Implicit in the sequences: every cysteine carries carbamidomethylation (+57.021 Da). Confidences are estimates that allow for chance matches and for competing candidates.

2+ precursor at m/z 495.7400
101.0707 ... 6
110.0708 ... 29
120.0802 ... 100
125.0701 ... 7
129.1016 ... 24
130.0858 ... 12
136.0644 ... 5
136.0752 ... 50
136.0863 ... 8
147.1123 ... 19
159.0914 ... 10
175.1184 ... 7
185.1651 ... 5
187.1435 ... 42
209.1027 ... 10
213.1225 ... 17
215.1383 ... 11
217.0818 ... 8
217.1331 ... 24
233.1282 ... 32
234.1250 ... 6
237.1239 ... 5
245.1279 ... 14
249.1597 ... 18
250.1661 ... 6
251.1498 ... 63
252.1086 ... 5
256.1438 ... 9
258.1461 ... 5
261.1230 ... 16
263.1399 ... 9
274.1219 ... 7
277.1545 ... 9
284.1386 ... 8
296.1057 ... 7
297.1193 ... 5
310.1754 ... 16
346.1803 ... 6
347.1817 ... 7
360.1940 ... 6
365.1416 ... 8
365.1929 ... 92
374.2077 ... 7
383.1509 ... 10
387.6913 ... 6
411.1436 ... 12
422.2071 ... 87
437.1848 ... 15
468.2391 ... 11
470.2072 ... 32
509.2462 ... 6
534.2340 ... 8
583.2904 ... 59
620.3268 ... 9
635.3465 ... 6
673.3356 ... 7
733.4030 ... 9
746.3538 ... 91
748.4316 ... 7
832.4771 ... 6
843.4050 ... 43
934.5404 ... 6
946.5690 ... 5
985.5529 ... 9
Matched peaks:
147.11: y1 +K
310.18: y2 +Y
470.21: y3 +C
583.29: y4 +L
746.35: y5 +Y
843.41: y6 +P
422.21: y6 2+
245.13: b2 +FP
129.10: y1-H2O
130.09: y1-NH3
217.13: a2
233.13: internal-PY-CO
249.16: internal-YL-CO
261.12: internal-PY
274.12: internal-LC
277.15: internal-YL
374.21: internal-PYL
437.18: internal-YLC
534.23: internal-PYLC
120.08: F immonium
136.08: Y immonium
Candidate: FPYLCYK, very strong
Modifications: only the fixed ones | Chemical formula: C49H67N9O11S | Calculated monoisotopic mass: 989.4681 Da | Precursor mass error: -2.7 ppm | Intensity explained: 57% | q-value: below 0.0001 | Precursor neutral mass: 989.465 Da | Order not shown by the fragments: none

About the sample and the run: The material is from Homo sapiens. Sample conditions: material: retinal pigment epithelium, organelle-enriched fraction; clinical group: early AMD (Minnesota Grading System stage 2). The proteins were cleaved with trypsin. The experiment used Orbitrap Fusion Lumos as its mass spectrometer.